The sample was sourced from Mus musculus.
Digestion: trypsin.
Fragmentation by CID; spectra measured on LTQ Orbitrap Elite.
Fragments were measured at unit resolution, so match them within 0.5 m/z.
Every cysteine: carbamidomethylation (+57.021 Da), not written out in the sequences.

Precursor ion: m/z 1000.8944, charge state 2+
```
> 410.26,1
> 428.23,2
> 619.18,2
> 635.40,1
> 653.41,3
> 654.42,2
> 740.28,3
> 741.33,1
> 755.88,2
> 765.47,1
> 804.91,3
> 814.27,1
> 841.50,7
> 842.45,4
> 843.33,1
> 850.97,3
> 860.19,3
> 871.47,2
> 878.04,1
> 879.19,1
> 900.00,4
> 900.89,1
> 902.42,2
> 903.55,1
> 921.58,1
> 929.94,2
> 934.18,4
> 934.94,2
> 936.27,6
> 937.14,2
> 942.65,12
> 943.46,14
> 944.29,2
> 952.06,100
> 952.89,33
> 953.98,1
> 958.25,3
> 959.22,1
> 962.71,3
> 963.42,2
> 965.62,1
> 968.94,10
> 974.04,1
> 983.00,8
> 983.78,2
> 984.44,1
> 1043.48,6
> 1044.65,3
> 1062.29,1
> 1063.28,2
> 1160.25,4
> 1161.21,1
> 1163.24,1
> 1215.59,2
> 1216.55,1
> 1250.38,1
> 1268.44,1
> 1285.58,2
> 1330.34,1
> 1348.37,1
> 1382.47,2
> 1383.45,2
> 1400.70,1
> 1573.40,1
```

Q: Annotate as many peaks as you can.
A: 428.23 y4 | 653.41 y6 | 841.50 y8 | 1043.48 y10 | 1382.47 y13 | 900.00 y17^2 | 619.18 b6 | 958.25 b9 | 1160.25 b11 | 804.91 y15-H2O^2 | 850.97 y17-H3PO4^2 | 860.19 b9-H3PO4 | 1062.29 b11-H3PO4 | 1250.38 b13-H3PO4 | 952.06 prec-H3PO4^2 | 842.45 y8 M+1 | 959.22 b9 M+1 | 1044.65 y10 M+1 | 1161.21 b11 M+1 | 1383.45 y13 M+1

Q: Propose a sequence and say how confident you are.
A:
#1 AMGDEDS(ph)GDSDTSPKPSPK (0.98)

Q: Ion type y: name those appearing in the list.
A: y4, y6, y8, y10, y13 and y17.